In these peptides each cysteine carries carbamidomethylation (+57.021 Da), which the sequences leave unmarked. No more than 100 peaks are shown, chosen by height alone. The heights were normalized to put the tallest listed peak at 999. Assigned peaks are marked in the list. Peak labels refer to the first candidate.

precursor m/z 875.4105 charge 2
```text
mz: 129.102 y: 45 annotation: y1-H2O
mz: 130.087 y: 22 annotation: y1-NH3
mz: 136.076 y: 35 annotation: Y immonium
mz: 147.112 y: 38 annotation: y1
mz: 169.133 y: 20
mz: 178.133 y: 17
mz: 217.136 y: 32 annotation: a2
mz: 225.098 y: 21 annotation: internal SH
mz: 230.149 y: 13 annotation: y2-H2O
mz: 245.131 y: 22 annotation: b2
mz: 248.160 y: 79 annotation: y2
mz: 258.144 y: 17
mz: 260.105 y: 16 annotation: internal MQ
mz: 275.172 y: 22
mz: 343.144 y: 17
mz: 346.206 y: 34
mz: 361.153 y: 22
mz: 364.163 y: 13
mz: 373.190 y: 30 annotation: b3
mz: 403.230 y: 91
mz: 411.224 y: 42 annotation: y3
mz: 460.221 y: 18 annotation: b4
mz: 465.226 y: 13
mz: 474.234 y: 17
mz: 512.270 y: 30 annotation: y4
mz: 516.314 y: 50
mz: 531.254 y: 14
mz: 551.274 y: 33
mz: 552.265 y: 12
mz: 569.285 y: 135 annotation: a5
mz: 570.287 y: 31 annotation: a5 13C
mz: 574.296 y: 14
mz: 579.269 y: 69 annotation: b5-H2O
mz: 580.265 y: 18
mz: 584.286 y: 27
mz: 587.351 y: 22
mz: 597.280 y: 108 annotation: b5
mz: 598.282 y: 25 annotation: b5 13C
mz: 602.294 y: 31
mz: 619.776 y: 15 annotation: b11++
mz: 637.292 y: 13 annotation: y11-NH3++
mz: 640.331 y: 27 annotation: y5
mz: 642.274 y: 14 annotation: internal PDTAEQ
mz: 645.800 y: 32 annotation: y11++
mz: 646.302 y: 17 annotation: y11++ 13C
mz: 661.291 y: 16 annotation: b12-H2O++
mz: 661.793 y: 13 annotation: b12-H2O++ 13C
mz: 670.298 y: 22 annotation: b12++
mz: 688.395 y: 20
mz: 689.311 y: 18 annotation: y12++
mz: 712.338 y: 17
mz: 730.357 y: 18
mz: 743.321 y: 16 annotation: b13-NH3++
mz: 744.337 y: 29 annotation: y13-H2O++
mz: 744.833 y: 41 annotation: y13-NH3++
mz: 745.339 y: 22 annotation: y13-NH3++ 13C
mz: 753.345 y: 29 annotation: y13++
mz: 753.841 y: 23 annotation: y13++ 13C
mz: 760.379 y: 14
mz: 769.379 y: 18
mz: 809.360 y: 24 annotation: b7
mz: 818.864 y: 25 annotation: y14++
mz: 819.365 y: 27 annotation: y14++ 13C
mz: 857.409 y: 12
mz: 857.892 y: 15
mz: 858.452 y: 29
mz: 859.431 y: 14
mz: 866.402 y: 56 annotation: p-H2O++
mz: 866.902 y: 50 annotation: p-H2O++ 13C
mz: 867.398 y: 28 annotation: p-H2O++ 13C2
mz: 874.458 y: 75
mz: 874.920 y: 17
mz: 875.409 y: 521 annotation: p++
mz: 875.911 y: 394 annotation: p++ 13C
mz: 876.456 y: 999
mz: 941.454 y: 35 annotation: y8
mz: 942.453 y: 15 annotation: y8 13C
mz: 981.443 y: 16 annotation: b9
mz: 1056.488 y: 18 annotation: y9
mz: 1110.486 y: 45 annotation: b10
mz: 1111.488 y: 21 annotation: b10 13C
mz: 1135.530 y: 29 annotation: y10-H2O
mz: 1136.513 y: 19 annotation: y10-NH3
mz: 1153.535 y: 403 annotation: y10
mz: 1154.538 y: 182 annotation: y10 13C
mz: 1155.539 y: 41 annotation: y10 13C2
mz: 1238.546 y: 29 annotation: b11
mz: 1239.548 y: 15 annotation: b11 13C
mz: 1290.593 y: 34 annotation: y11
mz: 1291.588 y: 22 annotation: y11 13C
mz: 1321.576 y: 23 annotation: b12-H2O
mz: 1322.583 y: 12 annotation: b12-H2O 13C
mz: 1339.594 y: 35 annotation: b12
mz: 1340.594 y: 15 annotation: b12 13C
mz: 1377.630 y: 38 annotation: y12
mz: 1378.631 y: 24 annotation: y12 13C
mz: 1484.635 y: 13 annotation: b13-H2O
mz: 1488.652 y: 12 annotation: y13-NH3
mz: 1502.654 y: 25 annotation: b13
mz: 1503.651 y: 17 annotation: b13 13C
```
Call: LMQSHPDTAEQTYTK
Conf.: 99%
Mods: none | Mass error: +1.4 ppm | Precursor neutral mass: 1748.806 Da | Order not shown by the fragments: T8-A9

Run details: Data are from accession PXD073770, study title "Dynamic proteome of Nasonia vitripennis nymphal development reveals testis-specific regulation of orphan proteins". The sample was sourced from Nasonia vitripennis. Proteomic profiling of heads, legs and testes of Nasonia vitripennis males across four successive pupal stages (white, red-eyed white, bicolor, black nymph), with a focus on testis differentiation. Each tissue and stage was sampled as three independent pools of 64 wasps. The proteins underwent trypsin digestion. Instrument of acquisition: Q Exactive HF.